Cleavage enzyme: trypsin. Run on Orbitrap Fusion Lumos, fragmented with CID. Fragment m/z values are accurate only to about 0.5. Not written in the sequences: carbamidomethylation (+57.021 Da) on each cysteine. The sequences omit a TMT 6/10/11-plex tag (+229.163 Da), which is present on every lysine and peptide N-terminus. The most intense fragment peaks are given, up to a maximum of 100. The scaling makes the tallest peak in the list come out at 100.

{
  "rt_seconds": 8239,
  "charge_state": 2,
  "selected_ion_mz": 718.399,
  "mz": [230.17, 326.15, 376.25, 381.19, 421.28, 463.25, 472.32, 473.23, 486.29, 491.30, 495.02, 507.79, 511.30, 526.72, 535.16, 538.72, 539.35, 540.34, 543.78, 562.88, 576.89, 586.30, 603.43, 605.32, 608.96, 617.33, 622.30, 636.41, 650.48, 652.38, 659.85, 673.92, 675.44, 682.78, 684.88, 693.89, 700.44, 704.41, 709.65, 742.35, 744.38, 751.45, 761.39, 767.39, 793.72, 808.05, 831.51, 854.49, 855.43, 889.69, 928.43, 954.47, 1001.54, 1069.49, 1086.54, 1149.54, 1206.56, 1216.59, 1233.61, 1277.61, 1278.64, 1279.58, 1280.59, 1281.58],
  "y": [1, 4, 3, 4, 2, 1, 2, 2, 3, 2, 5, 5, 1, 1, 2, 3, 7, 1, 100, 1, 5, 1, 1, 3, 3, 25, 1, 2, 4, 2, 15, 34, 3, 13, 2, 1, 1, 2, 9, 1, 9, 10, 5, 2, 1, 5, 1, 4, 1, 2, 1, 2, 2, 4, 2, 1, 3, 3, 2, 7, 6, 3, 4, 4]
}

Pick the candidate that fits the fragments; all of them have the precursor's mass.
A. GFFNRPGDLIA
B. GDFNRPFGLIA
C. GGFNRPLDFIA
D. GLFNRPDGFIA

Answer: C (GGFNRPLDFIA). Series b and y, matched ions: 5 for A, 4 for B, 14 for C and 7 for D.

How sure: almost certain, 99%
Assigned peaks: {"b2-H2O": 326.15, "b3": 491.30, "b8++": 543.78, "b4": 605.32, "b9++": 617.33, "b10++": 673.92, "y6": 675.44, "prec-H2O++": 709.65, "b5-NH3": 744.38, "b5": 761.39, "b8-NH3": 1069.49, "b9-NH3": 1216.59, "b9": 1233.61}